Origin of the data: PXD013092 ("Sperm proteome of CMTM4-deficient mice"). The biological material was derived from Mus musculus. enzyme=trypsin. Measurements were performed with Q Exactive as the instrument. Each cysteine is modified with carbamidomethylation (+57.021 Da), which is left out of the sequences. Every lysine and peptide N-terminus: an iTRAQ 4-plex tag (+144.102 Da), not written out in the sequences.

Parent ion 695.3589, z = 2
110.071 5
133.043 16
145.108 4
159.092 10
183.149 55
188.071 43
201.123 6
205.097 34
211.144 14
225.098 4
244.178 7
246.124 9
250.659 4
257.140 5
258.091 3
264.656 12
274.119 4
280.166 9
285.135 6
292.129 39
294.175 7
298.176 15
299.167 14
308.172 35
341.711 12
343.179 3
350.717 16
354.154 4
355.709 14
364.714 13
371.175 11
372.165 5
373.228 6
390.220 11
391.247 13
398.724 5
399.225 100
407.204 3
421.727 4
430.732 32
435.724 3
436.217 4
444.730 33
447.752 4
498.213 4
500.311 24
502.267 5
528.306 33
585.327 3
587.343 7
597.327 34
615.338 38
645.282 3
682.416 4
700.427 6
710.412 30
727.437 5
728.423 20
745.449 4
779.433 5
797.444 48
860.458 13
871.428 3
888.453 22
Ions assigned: 292.13 [y2]; 615.34 [b4]; 597.33 [b4-H2O]; 205.10 [y1]; 528.31 [b3]; 444.73 [b6++]; 710.41 [b5-H2O]; 500.31 [a3]; 888.45 [b6]; 728.42 [b5]; 133.04 [imm C(cam)]; 298.18 [int(PIS)]; 355.71 [b5-H2O++]; 860.46 [a6]; 391.25 [b2]; 364.71 [b5++]; 371.18 [int(LCP)]; 159.09 [imm W]; 280.17 [int(PIS-H2O)]; 587.34 [a4]; 244.18 [b1]; 700.43 [a5]; 110.07 [imm H]; 502.27 [y4]; 372.17 [int(FHS)]; 274.12 [y2-H2O]; 354.15 [int(FHS-H2O)]; 498.21 [int(HSLC)]; 145.11 [tag ion]; 435.72 [b6-H2O++]
Proposed sequence: VFHSLCPISW
Match probability: 99%
Not ruled out: none
PTMs: only the fixed ones
Molecular formula: C63[13C]3H96N15[15N]O15S
Precursor error: -0.0 ppm
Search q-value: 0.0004
Observed mass: 1388.703 Da
Cleavage: one end was not made by the enzyme
Order taken from the database: P7-I8